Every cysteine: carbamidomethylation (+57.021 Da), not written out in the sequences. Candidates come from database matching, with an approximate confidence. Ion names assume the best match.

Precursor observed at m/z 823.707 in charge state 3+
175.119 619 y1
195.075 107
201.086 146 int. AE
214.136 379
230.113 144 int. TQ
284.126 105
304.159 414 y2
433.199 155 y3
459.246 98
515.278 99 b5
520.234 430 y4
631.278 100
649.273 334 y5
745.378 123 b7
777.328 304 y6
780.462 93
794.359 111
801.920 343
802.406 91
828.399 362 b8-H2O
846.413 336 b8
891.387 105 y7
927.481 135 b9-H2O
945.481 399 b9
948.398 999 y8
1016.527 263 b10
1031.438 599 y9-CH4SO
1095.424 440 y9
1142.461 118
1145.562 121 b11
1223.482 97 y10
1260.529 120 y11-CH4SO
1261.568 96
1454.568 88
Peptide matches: {"KSVAETETVAETQM[Oxidation]GNQESEER": "very high, 99%"}
Elemental formula: C97H161N29O44S | Calculated monoisotopic mass: 2468.0973 Da | Explained intensity: 80% | Cleavages seen: 16 of 21 | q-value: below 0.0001 | Source protein: Uncharacterized protein (DPMN_012013, A0A9D4N1L6) | Protein positions: 449-470 | Species: Dreissena polymorpha | Measured neutral mass: 2468.099 Da

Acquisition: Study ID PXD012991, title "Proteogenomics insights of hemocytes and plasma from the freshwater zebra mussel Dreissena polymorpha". The sample material stems from Dreissena polymorpha. Protease for the digest: trypsin. The mass spectrometer was Q Exactive.